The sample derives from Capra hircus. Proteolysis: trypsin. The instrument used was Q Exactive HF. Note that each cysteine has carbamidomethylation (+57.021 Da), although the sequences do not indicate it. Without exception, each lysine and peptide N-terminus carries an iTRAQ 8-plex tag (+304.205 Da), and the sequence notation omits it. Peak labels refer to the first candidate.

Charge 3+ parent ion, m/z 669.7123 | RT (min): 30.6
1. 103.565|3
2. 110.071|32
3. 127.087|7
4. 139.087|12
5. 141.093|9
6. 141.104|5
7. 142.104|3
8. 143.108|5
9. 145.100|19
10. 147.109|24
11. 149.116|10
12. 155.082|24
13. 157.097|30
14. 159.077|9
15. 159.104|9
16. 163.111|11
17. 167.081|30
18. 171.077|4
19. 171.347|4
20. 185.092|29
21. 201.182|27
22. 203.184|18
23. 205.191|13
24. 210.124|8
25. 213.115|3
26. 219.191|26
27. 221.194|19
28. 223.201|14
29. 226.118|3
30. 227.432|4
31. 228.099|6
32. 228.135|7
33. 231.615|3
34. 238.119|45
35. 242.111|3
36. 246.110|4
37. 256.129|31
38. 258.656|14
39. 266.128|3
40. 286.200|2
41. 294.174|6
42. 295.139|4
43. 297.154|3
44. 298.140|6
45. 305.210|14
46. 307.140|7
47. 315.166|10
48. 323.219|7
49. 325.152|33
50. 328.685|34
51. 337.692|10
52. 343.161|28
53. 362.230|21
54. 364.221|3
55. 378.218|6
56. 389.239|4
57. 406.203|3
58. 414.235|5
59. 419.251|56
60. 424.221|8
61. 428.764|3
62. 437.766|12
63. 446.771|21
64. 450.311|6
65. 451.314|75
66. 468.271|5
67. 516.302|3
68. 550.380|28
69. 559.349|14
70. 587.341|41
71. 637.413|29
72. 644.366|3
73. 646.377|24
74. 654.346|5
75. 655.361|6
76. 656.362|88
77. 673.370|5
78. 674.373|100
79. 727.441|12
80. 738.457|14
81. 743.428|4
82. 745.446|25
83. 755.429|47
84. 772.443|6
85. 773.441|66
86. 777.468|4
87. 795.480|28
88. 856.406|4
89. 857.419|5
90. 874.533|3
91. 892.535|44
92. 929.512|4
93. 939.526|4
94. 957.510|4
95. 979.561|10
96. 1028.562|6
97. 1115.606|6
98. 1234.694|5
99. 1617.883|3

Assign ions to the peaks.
{"127.087": "int. GP-CO", "155.082": "int. GP", "157.097": "int. PS-CO", "159.077": "int. AS", "167.081": "int. PS-H2O", "185.092": "int. PS", "226.118": "int. GPA", "242.111": "int. SPG", "256.129": "int. PAS", "305.210": "tag ion", "343.161": "int. PSAS", "362.230": "b1", "389.239": "y5-H2O 2+", "419.251": "b2", "437.766": "y6-H2O 2+", "446.771": "y6 2+", "451.314": "y1", "516.302": "b3", "550.380": "y2", "559.349": "a4", "587.341": "b4", "637.413": "y3", "646.377": "a5", "656.362": "b5-H2O", "674.373": "b5", "738.457": "y4", "745.446": "a6", "755.429": "b6-H2O", "773.441": "b6", "777.468": "y5-H2O", "795.480": "y5", "874.533": "y6-H2O", "892.535": "y6", "939.526": "b8-H2O", "957.510": "b8", "979.561": "y7", "1028.562": "b9", "1115.606": "b10", "1234.694": "y10"}

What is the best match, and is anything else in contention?
GGPASVPSASPGTSVK
Confidence: almost certain, 99%

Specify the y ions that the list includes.
y1, y2, y3, y4, y5, y6, y7 and y10.